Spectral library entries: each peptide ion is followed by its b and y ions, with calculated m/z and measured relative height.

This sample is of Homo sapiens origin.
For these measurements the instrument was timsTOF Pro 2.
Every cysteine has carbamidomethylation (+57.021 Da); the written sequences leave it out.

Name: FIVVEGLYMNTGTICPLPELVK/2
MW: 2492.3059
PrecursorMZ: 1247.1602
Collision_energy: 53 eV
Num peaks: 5
585.361 100 y5
758.445 89 b7
795.497 87 y7
921.508 94 b8
955.528 100 y8

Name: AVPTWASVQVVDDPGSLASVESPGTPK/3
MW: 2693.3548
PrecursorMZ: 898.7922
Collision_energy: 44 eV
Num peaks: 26
244.166 57 y2
345.213 22 y3
499.287 82 y5
543.295 66 y11 2+
586.320 100 y6
615.322 45 y13 2+
626.330 55 b6
663.849 80 y14 2+
713.362 20 b7
715.362 69 y7
721.362 48 y15 2+
812.430 48 b8
814.430 25 y8
828.410 48 y17 2+
901.463 73 y9
940.489 48 b9
972.500 51 y10
1039.557 41 b10
1085.584 48 y11
1138.625 60 b11
1172.616 27 y12
1262.632 69 y25 2+
1326.690 52 y14
1368.679 24 b13
1556.744 34 y16
1609.786 37 b16

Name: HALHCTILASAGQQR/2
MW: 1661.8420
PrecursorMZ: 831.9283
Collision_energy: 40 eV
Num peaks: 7
322.187 27 b3
488.258 71 y4
619.277 58 b5
646.327 100 y6
830.448 43 y8
833.409 45 b7
1044.580 61 y10

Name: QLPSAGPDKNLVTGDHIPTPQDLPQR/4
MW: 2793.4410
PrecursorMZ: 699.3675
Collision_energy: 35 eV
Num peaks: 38
242.150 20 b2
339.203 28 b3
400.230 31 y3
427.230 39 y7 2+
477.754 52 y8 2+
497.272 12 b5
504.759 31 b10 2+
513.314 34 y4
526.280 42 y9 2+
554.293 53 b6
582.822 34 y10 2+
628.341 45 y5
661.359 17 b13 2+
708.865 33 y12 2+
737.376 19 y13 2+
747.383 29 b15 2+
756.400 45 y6
766.373 29 b8
787.900 96 y14 2+
815.913 24 b16 2+
837.434 43 y15 2+
853.453 13 y7
872.455 45 b17 2+
893.976 27 y16 2+
894.468 36 b9
950.997 29 y17 2+
954.500 41 y8
971.505 34 b19 2+
1008.511 15 b10
1051.553 100 y9
1084.061 15 b21 2+
1121.085 25 y20 2+
1149.595 35 y21 2+
1164.637 28 y10
1185.114 21 y22 2+
1228.630 25 y23 2+
1301.696 24 y11
1473.745 14 y13

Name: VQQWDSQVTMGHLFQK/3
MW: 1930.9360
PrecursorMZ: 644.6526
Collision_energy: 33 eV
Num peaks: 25
228.134 28 b2
356.193 4 b3
422.240 19 y3
481.250 36 y8 2+
530.784 36 y9 2+
535.324 27 y4
542.272 23 b4
594.813 4 y10 2+
638.329 38 y11 2+
657.299 100 b5
672.383 48 y5
695.843 58 y12 2+
729.404 54 y6
744.331 28 b6
788.882 76 y13 2+
829.393 23 b14 2+
852.912 55 y14 2+
860.445 28 y7
872.390 34 b7
961.492 60 y8
971.458 44 b8
1060.561 34 y9
1275.651 28 y11
1390.678 21 y12
1397.627 10 b12

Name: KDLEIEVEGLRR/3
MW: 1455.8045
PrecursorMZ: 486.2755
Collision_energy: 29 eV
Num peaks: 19
251.166 29 y4 2+
357.213 25 b3
365.222 18 y6 2+
429.743 31 y7 2+
486.256 10 b4
486.285 42 y8 2+
501.326 24 y4
550.807 2 y9 2+
599.340 11 b5
607.349 27 y10 2+
630.368 19 y5
664.862 100 y11 2+
728.383 22 b6
729.437 13 y6
827.451 11 b7
858.479 22 y7
956.494 11 b8
971.563 5 y8
1100.606 11 y9

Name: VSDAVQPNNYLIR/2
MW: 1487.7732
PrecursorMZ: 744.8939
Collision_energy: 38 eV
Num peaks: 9
302.135 74 b3
373.172 61 b4
472.240 100 b5
564.350 26 y4
600.299 31 b6
889.489 88 y7
1017.548 33 y8
1116.616 40 y9
1187.653 26 y10

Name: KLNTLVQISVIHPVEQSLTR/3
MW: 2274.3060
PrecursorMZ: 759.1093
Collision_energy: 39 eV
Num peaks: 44
242.186 21 b2
276.167 18 y2
335.218 29 b6 2+
356.229 17 b3
389.251 15 y3
416.730 21 y7 2+
457.277 25 b4
465.256 30 y8 2+
499.306 44 b9 2+
533.786 36 y9 2+
548.840 17 b10 2+
570.361 30 b5
604.341 23 y5
605.382 21 b11 2+
639.862 16 y11 2+
669.429 25 b6
673.911 37 b12 2+
683.378 20 y12 2+
733.384 25 y6
739.920 35 y13 2+
771.972 17 b14 2+
797.488 12 b7
803.949 25 y14 2+
832.452 21 y7
836.493 18 b15 2+
853.483 29 y15 2+
900.523 19 b16 2+
910.025 27 y16 2+
910.572 20 b8
929.505 100 y8
944.039 15 b17 2+
960.549 24 y17 2+
997.604 16 b9
1017.571 27 y18 2+
1051.104 11 b19 2+
1066.564 38 y9
1074.113 28 y19 2+
1096.672 26 b10
1179.648 22 y10
1209.757 11 b11
1278.716 4 y11
1346.815 14 b12
1365.749 16 y12
1478.833 14 y13

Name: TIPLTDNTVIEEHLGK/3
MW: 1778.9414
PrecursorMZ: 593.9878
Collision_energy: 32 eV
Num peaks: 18
312.192 43 b3
317.218 50 y3
413.227 45 y7 2+
454.277 100 y4
462.761 59 y8 2+
583.320 47 y5
627.820 41 y11 2+
641.350 35 b6
678.344 91 y12 2+
712.362 62 y6
734.886 82 y13 2+
783.412 67 y14 2+
825.446 52 y7
924.515 46 y8
1025.563 60 y9
1139.605 31 y10
1254.632 22 y11
1355.680 19 y12